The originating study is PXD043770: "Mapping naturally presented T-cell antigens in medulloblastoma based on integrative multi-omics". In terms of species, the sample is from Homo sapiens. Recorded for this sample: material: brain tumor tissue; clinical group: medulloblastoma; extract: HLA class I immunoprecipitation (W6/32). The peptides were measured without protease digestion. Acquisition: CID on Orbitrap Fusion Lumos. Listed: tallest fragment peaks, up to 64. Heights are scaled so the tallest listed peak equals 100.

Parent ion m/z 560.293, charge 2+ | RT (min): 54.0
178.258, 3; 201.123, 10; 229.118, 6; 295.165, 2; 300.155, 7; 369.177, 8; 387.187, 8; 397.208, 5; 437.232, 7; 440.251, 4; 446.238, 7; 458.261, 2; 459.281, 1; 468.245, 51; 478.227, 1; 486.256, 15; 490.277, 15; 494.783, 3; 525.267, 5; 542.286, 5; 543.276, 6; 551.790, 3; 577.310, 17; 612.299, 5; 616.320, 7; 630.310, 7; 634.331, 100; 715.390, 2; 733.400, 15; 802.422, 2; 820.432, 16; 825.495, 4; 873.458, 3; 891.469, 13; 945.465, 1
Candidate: DIASVGSPFAR (near certain, 99%)
Modified residues: none
Elemental formula: C49H78N14O16
Matched intensity: 91%
Backbone bonds with an ion: 7 of 10
Order not fixed by the main ion series: D1-I2, P8-A10
Ion assignments: y4+ 490.28 | y5+ 577.31 | y6+ 634.33 | y7+ 733.40 | y8+ 820.43 | y9+ 891.47 | y9++ 446.24 | b2+ 229.12 | b3+ 300.16 | b4+ 387.19 | b5+ 486.26 | b6+ 543.28 | b7+ 630.31 | b10+ 945.47 | y6-H2O+ 616.32 | y7-H2O+ 715.39 | y8-H2O+ 802.42 | y9-H2O+ 873.46 | y9-H2O++ 437.23 | b4-H2O+ 369.18 | b5-H2O+ 468.25 | b6-H2O+ 525.27 | b7-H2O+ 612.30 | a2+ 201.12 | a5+ 458.26